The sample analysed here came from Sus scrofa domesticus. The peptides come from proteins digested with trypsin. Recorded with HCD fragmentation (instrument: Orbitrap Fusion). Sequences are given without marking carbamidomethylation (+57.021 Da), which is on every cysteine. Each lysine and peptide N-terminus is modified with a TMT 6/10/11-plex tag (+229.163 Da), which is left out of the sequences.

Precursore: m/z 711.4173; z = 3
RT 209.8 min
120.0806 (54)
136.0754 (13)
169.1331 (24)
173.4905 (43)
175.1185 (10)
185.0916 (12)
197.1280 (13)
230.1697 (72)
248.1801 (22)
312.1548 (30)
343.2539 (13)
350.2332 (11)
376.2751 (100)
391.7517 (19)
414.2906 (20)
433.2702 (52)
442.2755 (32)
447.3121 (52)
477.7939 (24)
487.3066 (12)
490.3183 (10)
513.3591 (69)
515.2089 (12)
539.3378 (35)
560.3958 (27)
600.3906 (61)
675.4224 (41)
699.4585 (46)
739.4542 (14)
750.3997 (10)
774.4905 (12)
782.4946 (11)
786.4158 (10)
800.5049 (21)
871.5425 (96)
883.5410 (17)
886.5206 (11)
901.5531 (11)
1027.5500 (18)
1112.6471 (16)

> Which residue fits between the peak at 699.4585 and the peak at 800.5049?
Observed 101.0464, residue mass 101.0477, matched to threonine (T).

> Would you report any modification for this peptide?
Modifications to report: none.

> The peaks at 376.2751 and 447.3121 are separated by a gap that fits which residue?
The match is alanine (A): gap 71.0370, residue mass 71.0371.

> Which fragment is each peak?
y1 +K = 376.2751, y2 +A = 447.3121, y3 +I = 560.3958, y4 +D = 675.4224, y5 +V = 774.4905, y6 +P = 871.5425, b1 +I = 343.2539, b3 +SG = 487.3066, b4 +L = 600.3906, b5 +V = 699.4585, b6 +T = 800.5049, b7 +T = 901.5531, b6-H2O = 782.4946, b7-H2O = 883.5410, b10-H2O = 1112.6471, PV-CO internal = 169.1331, PV internal = 197.1280, PVD internal = 312.1548, cleaved tag = 230.1697

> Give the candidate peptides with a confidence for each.
- ISGLVTTAASMPVDIAK (confidence 99%)

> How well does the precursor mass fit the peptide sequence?
We calculate m/z 711.4182, so the error is -1.3 ppm.

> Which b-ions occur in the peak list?
b1, b3, b4, b5, b6 and b7.

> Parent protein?
Mitochondrial 2-oxoglutarate/malate carrier protein (SLC25A11, F1RFX9), residues 247 to 263 (other genes whose proteins hold it: 2).